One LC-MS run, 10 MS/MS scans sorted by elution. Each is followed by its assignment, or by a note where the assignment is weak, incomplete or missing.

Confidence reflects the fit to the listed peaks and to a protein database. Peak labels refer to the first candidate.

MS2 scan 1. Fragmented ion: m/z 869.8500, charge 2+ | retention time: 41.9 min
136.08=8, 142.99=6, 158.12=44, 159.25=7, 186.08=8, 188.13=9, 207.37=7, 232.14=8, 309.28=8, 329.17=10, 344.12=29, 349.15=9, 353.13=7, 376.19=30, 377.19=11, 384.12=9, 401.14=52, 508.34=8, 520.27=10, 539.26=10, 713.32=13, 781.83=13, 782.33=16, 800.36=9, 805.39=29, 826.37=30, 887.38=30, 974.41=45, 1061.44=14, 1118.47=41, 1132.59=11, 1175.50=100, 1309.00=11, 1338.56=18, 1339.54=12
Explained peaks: 232.14 = y2 +GR, 376.19 = y4 +GS, 539.26 = y5 +Y, 713.32 = y7 +SS, 800.36 = y8 +S, 887.38 = y9 +S, 974.41 = y10 +S, 1061.44 = y11 +S, 1118.47 = y12 +G, 1175.50 = y13 +G, 1338.56 = y14 +Y, 344.12 = b3 +[Carbamyl]-NQ[Deamidated]G, 401.14 = b4 +G, 384.12 = b4-NH3, 136.08 = imm. Y
Top hit: [Carbamyl]-NQ[Deamidated]GGYGGSSSSSSYGSGR
Confidence: 45%
Alternative assignments: [Carbamyl]-N[Deamidated]QGGYGGSSSSSSYGSGR (prob. 40%)
The fragments leave the site open.

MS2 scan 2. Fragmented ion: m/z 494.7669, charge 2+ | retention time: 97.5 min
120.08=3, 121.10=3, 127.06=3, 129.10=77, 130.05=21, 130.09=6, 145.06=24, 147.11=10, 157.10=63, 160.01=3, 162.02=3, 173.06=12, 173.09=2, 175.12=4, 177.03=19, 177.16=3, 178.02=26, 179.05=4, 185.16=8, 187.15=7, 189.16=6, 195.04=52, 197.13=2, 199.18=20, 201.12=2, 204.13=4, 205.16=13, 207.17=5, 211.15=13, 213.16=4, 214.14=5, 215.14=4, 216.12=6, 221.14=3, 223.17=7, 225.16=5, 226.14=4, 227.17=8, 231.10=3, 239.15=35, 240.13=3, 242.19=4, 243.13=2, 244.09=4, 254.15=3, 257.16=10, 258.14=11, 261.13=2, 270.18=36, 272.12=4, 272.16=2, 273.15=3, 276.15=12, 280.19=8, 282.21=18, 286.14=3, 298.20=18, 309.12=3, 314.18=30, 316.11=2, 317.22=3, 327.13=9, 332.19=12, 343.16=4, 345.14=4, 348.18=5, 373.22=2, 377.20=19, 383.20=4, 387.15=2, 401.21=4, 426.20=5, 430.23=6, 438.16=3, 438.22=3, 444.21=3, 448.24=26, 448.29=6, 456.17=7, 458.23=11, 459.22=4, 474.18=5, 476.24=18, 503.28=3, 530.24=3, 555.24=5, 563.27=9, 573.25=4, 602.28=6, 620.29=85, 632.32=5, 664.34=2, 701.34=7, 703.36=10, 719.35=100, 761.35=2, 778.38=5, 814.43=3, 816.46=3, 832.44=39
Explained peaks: 147.11 = y1 +K, 276.15 = y2 +E, 377.20 = y3 +T, 448.24 = y4 +A, 563.27 = y5 +D, 620.29 = y6 +G, 719.35 = y7 +V, 832.44 = y8 +I, 157.10 = b1 +[Carbamyl]-I, 270.18 = b2 +I, 130.09 = y1-NH3, 258.14 = y2-H2O, 430.23 = y4-H2O, 602.28 = y6-H2O, 701.34 = y7-H2O, 814.43 = y8-H2O, 129.10 = a1, 242.19 = a2, 145.06 = internal GD-CO, 173.06 = internal GD, 173.09 = internal AT, 185.16 = internal IV-CO, 213.16 = internal IV, 231.10 = internal TE, 244.09 = internal GDA, 272.12 = internal VGD, 343.16 = internal VGDA, 345.14 = internal GDAT
Top hit: [Carbamyl]-IIVGDATEK
Confidence: 99%
Theoretical neutral mass: 987.5237 Da | Backbone bonds with an ion: 8 of 8 | Protein's organism: Homo sapiens

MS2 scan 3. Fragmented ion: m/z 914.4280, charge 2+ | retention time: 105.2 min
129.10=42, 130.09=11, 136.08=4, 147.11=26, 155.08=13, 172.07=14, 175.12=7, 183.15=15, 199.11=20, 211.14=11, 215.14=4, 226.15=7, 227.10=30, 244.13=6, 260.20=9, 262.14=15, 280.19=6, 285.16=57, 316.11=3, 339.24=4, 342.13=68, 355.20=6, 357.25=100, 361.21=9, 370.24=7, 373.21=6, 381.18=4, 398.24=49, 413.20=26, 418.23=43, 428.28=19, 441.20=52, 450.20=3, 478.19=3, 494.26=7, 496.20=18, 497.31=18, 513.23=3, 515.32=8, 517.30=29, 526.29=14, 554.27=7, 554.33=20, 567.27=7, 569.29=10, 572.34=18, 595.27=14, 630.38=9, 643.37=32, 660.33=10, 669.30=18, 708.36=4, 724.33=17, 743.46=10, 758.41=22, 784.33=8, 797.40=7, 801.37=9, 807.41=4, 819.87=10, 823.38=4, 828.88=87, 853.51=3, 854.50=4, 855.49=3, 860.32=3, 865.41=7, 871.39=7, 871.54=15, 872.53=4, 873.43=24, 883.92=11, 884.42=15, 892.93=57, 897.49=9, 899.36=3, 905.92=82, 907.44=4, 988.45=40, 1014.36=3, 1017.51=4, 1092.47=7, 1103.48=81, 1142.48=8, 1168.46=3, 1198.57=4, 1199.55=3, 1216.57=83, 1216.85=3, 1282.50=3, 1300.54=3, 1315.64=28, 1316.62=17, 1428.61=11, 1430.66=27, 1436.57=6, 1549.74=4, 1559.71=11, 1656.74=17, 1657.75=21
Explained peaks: 147.11 = y1 +K, 260.20 = y2 +L, 357.25 = y3 +P, 428.28 = y4 +A, 515.32 = y5 +S, 572.34 = y6 +G, 643.37 = y7 +A, 758.41 = y8 +D, 873.43 = y9 +D, 988.45 = y10 +D, 1103.48 = y11 +D, 1216.57 = y12 +L, 1315.64 = y13 +V, 1430.66 = y14 +D, 1559.71 = y15 +E, 828.88 = y16^2+ +P, 513.23 = b4, 129.10 = y1-H2O, 130.09 = y1-NH3, 339.24 = y3-H2O, 497.31 = y5-H2O, 554.33 = y6-H2O, 1199.55 = y12-NH3, 819.87 = y16-H2O^2+, 381.18 = b3-NH3, 496.20 = b4-NH3, 595.27 = b5-NH3, 708.36 = b6-NH3, 823.38 = b7-NH3, 1168.46 = b10-NH3, 905.92 = p-NH3^2+, 183.15 = internal PL-CO, 199.11 = internal PE-CO, 211.14 = internal PL, 227.10 = internal PE, 342.13 = internal PED, 441.20 = internal PEDV, 669.30 = internal PEDVLD
Top hit: [Carbamyl]-KPEDVLDDDDAGSAPLK
Confidence: 98%
Theoretical neutral mass: 1826.8534 Da | Backbone bonds with an ion: 16 of 16 | Protein's organism: Homo sapiens

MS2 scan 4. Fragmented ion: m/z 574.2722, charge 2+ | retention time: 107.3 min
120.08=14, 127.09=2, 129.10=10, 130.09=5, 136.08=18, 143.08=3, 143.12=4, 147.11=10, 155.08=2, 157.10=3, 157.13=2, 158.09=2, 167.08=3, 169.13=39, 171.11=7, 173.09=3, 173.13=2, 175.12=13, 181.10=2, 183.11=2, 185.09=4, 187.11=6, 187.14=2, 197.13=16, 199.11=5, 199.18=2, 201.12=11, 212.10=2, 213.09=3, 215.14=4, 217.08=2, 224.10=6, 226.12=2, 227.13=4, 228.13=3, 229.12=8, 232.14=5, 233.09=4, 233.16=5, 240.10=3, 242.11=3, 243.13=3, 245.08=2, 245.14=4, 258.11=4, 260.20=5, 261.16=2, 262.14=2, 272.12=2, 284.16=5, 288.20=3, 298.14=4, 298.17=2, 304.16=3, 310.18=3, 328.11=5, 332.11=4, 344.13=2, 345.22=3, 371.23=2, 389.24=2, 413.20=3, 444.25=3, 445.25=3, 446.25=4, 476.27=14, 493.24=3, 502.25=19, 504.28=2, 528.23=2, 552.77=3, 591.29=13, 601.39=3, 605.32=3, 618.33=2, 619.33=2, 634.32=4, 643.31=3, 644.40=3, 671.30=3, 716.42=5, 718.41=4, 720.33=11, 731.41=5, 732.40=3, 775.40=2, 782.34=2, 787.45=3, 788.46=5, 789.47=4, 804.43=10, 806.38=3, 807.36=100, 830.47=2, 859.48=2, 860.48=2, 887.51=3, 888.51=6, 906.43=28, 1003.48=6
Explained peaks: 175.12 = y1 +R, 232.14 = y2 +G, 345.22 = y3 +L, 476.27 = y4 +M, 591.29 = y5 +D, 720.33 = y6 +E, 807.36 = y7 +S, 906.43 = y8 +V, 1003.48 = y9 +P, 502.25 = y9^2+, 242.11 = b2 +[Carbamyl]-TP, 158.09 = y1-NH3, 493.24 = y9-H2O^2+, 224.10 = b2-H2O, 284.16 = internal PVS, 332.11 = internal SED, 413.20 = internal PVSE, 528.23 = internal PVSED
Top hit: [Carbamyl]-TPVSEDMLGR
Confidence: 99%
Theoretical neutral mass: 1146.5339 Da | Backbone bonds with an ion: 9 of 9

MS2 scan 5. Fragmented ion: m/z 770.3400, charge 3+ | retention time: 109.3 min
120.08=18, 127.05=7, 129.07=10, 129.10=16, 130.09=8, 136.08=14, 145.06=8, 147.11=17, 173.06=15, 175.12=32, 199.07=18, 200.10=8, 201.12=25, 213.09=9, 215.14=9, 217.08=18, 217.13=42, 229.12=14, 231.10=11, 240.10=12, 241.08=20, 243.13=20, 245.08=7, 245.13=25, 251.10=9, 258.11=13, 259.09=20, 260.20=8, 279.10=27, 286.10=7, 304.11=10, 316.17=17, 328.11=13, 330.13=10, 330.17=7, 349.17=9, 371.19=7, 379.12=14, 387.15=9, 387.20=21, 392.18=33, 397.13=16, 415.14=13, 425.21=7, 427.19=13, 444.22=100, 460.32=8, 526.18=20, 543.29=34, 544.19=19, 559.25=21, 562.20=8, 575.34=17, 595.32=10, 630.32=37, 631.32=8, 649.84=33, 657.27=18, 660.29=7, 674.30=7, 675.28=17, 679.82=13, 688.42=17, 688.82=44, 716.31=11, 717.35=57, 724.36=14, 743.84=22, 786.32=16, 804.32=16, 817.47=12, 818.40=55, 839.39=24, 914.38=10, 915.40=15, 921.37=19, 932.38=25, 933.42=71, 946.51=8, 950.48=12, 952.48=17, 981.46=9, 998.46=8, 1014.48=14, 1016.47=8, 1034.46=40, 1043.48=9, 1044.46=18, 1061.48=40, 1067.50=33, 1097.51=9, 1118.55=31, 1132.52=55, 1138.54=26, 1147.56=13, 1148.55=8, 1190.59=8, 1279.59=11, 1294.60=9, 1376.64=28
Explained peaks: 175.12 = y1 +R, 387.20 = y3 +PD, 444.22 = y4 +G, 543.29 = y5 +V, 630.32 = y6 +S, 717.35 = y7 +S, 818.40 = y8 +T, 933.42 = y9 +D, 1061.48 = y10 +Q, 1132.52 = y11 +A, 1279.59 = y12 +F, 1376.64 = y13 +P, 688.82 = y13^2+, 259.09 = b2 +EE, 562.20 = b5 +SSE, 675.28 = b6 +L, 804.32 = b7 +E, 932.38 = b8 +Q, 427.19 = y4-NH3, 1043.48 = y10-H2O, 1044.46 = y10-NH3, 679.82 = y13-H2O^2+, 743.84 = y14-H2O^2+, 1016.47 = y19-H2O^2+, 241.08 = b2-H2O, 328.11 = b3-H2O, 415.14 = b4-H2O, 544.19 = b5-H2O, 657.27 = b6-H2O, 786.32 = b7-H2O, 914.38 = b8-H2O, 231.10 = a2, 199.07 = internal ES-H2O, 200.10 = internal AQ, 213.09 = internal PD, 215.14 = internal EL-CO, 217.08 = internal ES, 217.13 = internal PF-CO, 240.10 = internal EQ-H2O, 243.13 = internal EL, 245.13 = internal PF, 258.11 = internal EQ, 286.10 = internal ESS-H2O, 304.11 = internal ESS, 316.17 = internal PFA, 330.17 = internal SEL, 371.19 = internal LEQ, 559.25 = internal PFAQD, 660.29 = internal PFAQDT, 120.08 = imm. F
Top hit: EESSELEQPFAQDTSSVGPDR picked at isotope +1
Confidence: 90%
Theoretical neutral mass: 2307.0139 Da | Backbone bonds with an ion: 16 of 20
Probable co-eluting peptide: YDLILDEQAEDSK/2 at m/z 769.86, with 147.11 = y1, 279.10 = b2, 349.17 = y3, 392.18 = b3, 921.37 = y8, 1034.46 = y9

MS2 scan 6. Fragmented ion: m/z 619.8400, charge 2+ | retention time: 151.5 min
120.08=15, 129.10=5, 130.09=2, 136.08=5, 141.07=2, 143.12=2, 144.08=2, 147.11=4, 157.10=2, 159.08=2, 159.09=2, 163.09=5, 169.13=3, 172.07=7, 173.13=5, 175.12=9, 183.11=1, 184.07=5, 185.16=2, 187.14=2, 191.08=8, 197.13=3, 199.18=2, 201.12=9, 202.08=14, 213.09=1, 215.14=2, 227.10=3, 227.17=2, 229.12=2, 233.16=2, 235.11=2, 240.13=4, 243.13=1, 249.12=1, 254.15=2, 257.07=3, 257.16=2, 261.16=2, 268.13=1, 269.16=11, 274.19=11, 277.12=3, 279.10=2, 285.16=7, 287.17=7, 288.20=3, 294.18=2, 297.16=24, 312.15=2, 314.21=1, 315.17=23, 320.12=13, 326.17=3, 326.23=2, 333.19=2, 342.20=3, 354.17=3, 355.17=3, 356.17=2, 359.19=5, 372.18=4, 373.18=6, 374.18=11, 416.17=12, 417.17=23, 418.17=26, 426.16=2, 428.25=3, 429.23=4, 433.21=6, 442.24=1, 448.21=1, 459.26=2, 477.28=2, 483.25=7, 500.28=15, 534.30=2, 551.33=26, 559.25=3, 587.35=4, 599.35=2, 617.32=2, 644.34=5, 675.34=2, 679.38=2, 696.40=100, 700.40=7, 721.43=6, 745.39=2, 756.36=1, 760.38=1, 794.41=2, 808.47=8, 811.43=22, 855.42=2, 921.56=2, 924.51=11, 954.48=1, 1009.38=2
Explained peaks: 175.12 = y1 +R, 274.19 = y2 +V, 500.28 = y4 +PE, 599.35 = y5 +V, 696.40 = y6 +P, 811.43 = y7 +D, 924.51 = y8 +L, 202.08 = b2 +[Carbamyl]-AS, 315.17 = b3 +L, 428.25 = b4 +L, 257.16 = y2-NH3, 483.25 = y4-NH3, 679.38 = y6-NH3, 184.07 = b2-H2O, 297.16 = b3-H2O, 287.17 = a3, 169.13 = internal PV-CO, 173.13 = internal SL-CO, 183.11 = internal SL-H2O, 197.13 = internal PV, 199.18 = internal LL-CO, 201.12 = internal SL, 213.09 = internal DP, 227.10 = internal PE, 227.17 = internal LL, 229.12 = internal LD, 294.18 = internal PVP, 312.15 = internal DPV, 314.21 = internal SLL, 326.17 = internal LDP, 429.23 = internal SLLD
Top hit: [Carbamyl]-ASLLDPVPEVR
Confidence: 99%
Theoretical neutral mass: 1237.6667 Da | Backbone bonds with an ion: 8 of 10 | Protein's organism: Homo sapiens

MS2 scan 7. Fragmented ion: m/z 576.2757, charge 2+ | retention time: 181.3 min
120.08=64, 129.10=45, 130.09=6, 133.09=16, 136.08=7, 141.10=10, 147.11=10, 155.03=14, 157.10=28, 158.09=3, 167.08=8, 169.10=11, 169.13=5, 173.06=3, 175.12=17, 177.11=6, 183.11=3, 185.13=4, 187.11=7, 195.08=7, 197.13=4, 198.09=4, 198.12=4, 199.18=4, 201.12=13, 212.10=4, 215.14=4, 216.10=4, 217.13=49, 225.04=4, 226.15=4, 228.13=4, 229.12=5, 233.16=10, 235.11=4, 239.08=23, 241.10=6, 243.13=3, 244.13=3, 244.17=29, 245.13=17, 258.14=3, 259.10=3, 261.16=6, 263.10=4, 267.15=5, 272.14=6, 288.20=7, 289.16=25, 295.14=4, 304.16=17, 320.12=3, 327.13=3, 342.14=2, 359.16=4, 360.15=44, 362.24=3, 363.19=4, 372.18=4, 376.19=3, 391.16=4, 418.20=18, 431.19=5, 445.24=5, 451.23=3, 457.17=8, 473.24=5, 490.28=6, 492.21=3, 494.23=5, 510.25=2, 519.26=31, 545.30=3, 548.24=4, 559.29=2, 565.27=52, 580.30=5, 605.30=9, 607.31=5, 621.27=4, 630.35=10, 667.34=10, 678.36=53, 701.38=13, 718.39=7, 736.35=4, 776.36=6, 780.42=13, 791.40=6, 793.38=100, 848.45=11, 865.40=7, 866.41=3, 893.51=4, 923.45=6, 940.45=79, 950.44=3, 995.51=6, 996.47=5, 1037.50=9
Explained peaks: 175.12 = y1 +R, 289.16 = y2 +N, 418.20 = y3 +E, 565.27 = y4 +F, 678.36 = y5 +L, 793.38 = y6 +D, 940.45 = y7 +F, 1037.50 = y8 +P, 519.26 = y8^2+, 212.10 = b2 +[Carbamyl]-AP, 158.09 = y1-NH3, 272.14 = y2-NH3, 548.24 = y4-NH3, 776.36 = y6-NH3, 510.25 = y8-H2O^2+, 201.12 = internal DL-CO, 217.13 = internal PF-CO, 229.12 = internal DL, 233.16 = internal LF-CO, 235.11 = internal FD-CO, 245.13 = internal PF, 261.16 = internal LF, 263.10 = internal FD, 360.15 = internal PFD, 376.19 = internal FDL, 391.16 = internal FEN, 473.24 = internal PFDL, 120.08 = imm. F
Top hit: [Carbamyl]-APFDLFENR
Confidence: 99%
Theoretical neutral mass: 1150.5407 Da | Backbone bonds with an ion: 8 of 8 | Protein's organism: Homo sapiens

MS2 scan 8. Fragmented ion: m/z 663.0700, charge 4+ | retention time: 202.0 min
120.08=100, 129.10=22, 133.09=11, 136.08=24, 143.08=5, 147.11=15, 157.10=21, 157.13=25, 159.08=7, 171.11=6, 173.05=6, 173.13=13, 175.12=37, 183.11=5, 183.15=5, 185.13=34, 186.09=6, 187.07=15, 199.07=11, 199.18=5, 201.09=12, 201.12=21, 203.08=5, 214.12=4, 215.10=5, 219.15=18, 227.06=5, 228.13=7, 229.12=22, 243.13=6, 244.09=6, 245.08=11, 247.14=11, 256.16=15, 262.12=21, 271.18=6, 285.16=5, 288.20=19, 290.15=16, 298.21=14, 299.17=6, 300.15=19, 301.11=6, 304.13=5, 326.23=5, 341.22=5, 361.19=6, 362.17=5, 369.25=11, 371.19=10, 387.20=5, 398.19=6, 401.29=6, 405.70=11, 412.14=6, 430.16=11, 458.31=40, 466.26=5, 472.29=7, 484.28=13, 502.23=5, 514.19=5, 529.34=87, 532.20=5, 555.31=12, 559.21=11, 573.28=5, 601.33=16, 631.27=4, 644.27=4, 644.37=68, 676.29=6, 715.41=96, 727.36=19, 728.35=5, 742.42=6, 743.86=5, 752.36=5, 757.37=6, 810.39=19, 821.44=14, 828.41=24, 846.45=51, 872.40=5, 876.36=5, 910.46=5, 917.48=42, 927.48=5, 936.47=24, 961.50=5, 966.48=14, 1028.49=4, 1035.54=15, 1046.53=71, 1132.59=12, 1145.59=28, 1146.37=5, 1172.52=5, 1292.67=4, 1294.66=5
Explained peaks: 175.12 = y1 +R, 288.20 = y2 +L, 401.29 = y3 +I, 458.31 = y4 +G, 529.34 = y5 +A, 644.37 = y6 +D, 715.41 = y7 +A, 846.45 = y8 +M, 917.48 = y9 +A, 1046.53 = y10 +E, 1145.59 = y11 +V, 1292.67 = y12 +F, 185.13 = b2 +LA, 298.21 = b3 +L, 369.25 = b4 +A, 484.28 = b5 +D, 555.31 = b6 +A, 727.36 = b8 +GD, 828.41 = b9 +T, 927.48 = b10 +V, 271.18 = y2-NH3, 466.26 = b5-H2O, 810.39 = b9-H2O, 157.13 = a2, 159.08 = internal AD-CO, 171.11 = internal GI, 173.05 = internal GD, 173.13 = internal TV-CO, 183.11 = internal TV-H2O, 187.07 = internal AD, 201.09 = internal EA, 201.12 = internal TV, 203.08 = internal AM, 219.15 = internal FV-CO, 227.06 = internal ED-H2O, 229.12 = internal VE, 244.09 = internal DAG, 245.08 = internal ED, 247.14 = internal FV, 256.16 = internal ALA, 300.15 = internal LAD, 362.17 = internal N[Deamidated]FV, 371.19 = internal ALAD, 120.08 = imm. F
Top hit: LALADAGDTVEDAN[Deamidated]FVEAMADAGILR
Confidence: 90%
Alternative assignments: LALADAGDTVEDANFVEAMADAGILR picked at isotope +1 (prob. 10%)
The 1 Da shift has two readings: isotope or deamidation.
Theoretical neutral mass: 2648.2640 Da | Backbone bonds with an ion: 20 of 25 | Protein's organism: Homo sapiens

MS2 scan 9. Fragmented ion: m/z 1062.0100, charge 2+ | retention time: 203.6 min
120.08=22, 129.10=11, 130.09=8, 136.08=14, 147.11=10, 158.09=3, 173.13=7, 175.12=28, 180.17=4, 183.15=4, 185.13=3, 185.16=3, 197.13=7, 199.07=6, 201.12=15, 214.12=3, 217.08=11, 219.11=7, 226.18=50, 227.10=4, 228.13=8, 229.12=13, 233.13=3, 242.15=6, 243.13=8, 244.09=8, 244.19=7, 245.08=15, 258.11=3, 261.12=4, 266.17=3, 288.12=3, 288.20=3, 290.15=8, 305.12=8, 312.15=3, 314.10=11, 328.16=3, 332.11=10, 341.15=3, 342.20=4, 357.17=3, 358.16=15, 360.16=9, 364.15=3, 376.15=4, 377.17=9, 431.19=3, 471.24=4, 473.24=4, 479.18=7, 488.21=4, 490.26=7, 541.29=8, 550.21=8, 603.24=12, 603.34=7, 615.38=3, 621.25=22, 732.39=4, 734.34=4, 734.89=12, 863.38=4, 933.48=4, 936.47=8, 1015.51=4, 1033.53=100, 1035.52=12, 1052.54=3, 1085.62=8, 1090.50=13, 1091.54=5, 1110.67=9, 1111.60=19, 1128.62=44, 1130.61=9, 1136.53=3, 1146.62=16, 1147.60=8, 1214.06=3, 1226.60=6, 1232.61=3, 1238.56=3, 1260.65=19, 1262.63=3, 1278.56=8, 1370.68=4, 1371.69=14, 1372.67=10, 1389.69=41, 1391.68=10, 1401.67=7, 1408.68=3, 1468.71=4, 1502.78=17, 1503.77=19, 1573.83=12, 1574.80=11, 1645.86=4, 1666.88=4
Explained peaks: 175.12 = y1 +R, 290.15 = y2 +D, 377.17 = y3 +S, 490.26 = y4 +L, 603.34 = y5 +L, 732.39 = y6 +E, 936.47 = y8 +GF, 1033.53 = y9 +P, 1146.62 = y10 +L, 1260.65 = y11 +N, 1389.69 = y12 +E, 1502.78 = y13 +I, 1573.83 = y14 +A, 332.11 = b3 +DSE, 479.18 = b4 +F, 550.21 = b5 +A, 621.25 = b6 +A, 734.34 = b7 +I, 863.38 = b8 +E, 1090.50 = b10 +NL, 158.09 = y1-NH3, 360.16 = y3-NH3, 473.24 = y4-NH3, 1015.51 = y9-H2O, 1128.62 = y10-H2O, 1371.69 = y12-H2O, 1372.67 = y12-NH3, 314.10 = b3-H2O, 603.24 = b6-H2O, 173.13 = internal LS-CO, 185.13 = internal AI, 199.07 = internal SE-H2O, 201.12 = internal LS, 217.08 = internal SE, 219.11 = internal FA, 228.13 = internal NL, 243.13 = internal IE, 244.09 = internal EN, 357.17 = internal IEN, 364.15 = internal SEF, 431.19 = internal PGFE, 120.08 = imm. F
Top hit: DSEFAAIENLPGFELLSDR
Confidence: 98%
Theoretical neutral mass: 2122.0219 Da | Backbone bonds with an ion: 15 of 18 | Protein's organism: Homo sapiens

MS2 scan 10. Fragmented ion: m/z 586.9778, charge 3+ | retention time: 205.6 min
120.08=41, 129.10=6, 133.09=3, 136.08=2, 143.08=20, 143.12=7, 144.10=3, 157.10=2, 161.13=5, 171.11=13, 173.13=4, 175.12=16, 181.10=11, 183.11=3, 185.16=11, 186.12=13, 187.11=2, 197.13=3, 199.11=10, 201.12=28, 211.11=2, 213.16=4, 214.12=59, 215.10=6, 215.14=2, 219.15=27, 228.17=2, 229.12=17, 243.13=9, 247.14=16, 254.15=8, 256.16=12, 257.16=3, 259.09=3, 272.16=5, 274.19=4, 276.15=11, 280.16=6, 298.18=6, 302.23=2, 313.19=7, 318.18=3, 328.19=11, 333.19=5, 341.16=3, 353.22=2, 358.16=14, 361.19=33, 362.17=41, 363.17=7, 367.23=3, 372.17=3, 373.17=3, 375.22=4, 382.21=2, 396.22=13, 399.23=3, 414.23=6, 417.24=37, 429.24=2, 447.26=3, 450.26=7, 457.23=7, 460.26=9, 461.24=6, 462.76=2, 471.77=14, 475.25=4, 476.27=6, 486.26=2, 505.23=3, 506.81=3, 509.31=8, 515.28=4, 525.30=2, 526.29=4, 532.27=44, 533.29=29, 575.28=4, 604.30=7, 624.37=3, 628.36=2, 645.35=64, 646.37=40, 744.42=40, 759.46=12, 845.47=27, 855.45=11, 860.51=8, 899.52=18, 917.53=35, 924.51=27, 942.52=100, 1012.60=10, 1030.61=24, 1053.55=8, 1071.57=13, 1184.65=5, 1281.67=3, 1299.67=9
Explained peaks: 175.12 = y1 +R, 417.24 = y3 +EI, 532.27 = y4 +D, 645.35 = y5 +I, 744.42 = y6 +V, 845.47 = y7 +T, 942.52 = y8 +P, 471.77 = y8^2+, 1071.57 = y9 +E, 1184.65 = y10 +L, 1299.67 = y11 +D, 214.12 = b2 +[Carbamyl]-AV, 361.19 = b3 +F, 460.26 = b4 +V, 575.28 = b5 +D, 399.23 = y3-H2O, 414.23 = y7-H2O^2+, 924.51 = y8-H2O, 462.76 = y8-H2O^2+, 1053.55 = y9-H2O, 1281.67 = y11-H2O, 186.12 = a2, 333.19 = a3, 171.11 = internal PT-CO, 173.13 = internal TV-CO, 181.10 = internal PT-H2O, 183.11 = internal TV-H2O, 185.16 = internal VI-CO, 187.11 = internal VD-CO, 199.11 = internal PT, 201.12 = internal TV, 213.16 = internal VI, 215.10 = internal VD, 219.15 = internal VF-CO, 229.12 = internal DL, 243.13 = internal LE, 247.14 = internal VF, 280.16 = internal PTV-H2O, 298.18 = internal PTV, 328.19 = internal VDL, 358.16 = internal DLE, 362.17 = internal FVD, 457.23 = internal VDLE, 461.24 = internal VFVD, 475.25 = internal FVDL, 526.29 = internal PTVID, 120.08 = imm. F
Top hit: [Carbamyl]-AVFVDLEPTVIDEIR
Confidence: 99%
Theoretical neutral mass: 1757.9200 Da | Backbone bonds with an ion: 12 of 14 | Protein's organism: Homo sapiens

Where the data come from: Species: Homo sapiens. The sample: run type: fraction series; strain: HEK293; material: cells; dose: 250 µg peptide; fraction: 01. The digest was prepared with trypsin. Fragmentation mode: HCD.